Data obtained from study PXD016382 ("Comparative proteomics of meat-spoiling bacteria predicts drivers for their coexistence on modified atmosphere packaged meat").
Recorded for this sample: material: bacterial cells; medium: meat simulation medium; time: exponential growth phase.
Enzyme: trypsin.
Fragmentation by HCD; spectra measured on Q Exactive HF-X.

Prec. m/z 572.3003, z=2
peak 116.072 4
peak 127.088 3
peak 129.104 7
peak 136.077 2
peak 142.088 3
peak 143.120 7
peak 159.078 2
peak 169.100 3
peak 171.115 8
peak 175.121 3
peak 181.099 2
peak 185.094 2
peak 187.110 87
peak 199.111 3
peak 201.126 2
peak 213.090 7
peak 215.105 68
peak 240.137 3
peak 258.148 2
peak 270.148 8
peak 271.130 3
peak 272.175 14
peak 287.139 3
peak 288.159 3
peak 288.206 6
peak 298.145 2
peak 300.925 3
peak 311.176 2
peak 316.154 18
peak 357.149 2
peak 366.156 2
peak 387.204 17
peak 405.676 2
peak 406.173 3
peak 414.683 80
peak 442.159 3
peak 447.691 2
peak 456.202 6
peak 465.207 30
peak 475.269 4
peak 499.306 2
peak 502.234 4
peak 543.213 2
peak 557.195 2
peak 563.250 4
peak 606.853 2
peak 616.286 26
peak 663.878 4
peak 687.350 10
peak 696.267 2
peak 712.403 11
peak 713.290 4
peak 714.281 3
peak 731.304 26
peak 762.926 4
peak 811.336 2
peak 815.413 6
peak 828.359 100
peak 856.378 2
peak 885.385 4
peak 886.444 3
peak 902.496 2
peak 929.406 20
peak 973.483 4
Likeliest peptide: GISAQAPENTR
Est. probability: 0.90
Mods: none | Molecular formula: C46H78N16O18 | Error: +15.8 ppm | Bond coverage: 5 of 10 | Order taken from the database: G1-I2, A6-T10
Ion assignments:
687.350 → y6
171.115 → b2
143.120 → a2
815.413 → y7
973.483 → y9
502.234 → y4-NH3
886.444 → y8
240.137 → b3-H2O
175.121 → y1
311.176 → b4-H2O
258.148 → b3
Likely co-fragmented peptide: DVTPDNDDRP (2+, m/z 572.26): y1 116.072, b2 215.105, y2 272.175, b3 316.154, y3 387.204, y6 731.304, y7 828.359, y8 929.406